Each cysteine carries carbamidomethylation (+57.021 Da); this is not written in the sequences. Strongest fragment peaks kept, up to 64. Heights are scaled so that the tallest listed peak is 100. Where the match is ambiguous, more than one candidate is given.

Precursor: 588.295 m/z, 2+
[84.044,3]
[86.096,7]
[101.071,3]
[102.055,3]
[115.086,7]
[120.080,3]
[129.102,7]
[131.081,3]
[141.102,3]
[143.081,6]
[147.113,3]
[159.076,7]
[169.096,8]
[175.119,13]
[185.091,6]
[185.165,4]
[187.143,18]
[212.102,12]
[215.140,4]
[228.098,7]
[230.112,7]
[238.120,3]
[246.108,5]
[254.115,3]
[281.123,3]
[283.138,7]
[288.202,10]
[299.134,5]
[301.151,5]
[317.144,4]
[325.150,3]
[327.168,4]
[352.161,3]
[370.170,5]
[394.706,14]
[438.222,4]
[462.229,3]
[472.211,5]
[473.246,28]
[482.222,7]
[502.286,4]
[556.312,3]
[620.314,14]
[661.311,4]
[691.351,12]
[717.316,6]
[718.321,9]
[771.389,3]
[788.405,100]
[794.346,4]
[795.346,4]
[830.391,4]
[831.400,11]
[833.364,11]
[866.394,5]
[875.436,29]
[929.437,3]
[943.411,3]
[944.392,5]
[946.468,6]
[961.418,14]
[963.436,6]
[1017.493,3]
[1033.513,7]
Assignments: 175.12: y1 +R, 473.25: y5, 620.31: y6 +F, 691.35: y7 +A, 788.41: y8 +P, 394.71: y8^2+, 875.44: y9 +S, 438.22: y9^2+, 946.47: y10 +A, 1033.51: y11 +S, 143.08: b2 +AA, 230.11: b3 +S, 301.15: b4 +A, 212.10: b3-H2O, 283.14: b4-H2O, 370.17: b5-H2O, 115.09: a2, 131.08: internal AS-CO, 141.10: internal PA-CO, 159.08: internal AS, 169.10: internal PA, 185.09: internal SP, 228.10: internal SAS-H2O, 246.11: internal SAS, 299.13: internal PSGG, 317.14: internal ASAS, 327.17: internal ASPA, 120.08: immonium F
Best candidate: AASASPAFPSGGR
P(correct): 0.99
Next best: n/a
Modified residues: none
Calculated mass: 1174.5731 Da
Intensity explained: 63%
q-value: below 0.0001

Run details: Sample origin: Toxoplasma gondii ME49. Sample conditions: strain: ME49; extract: in-gel tryptic digest. The digestion used trypsin. Mass spectrometer used: Orbitrap Eclipse.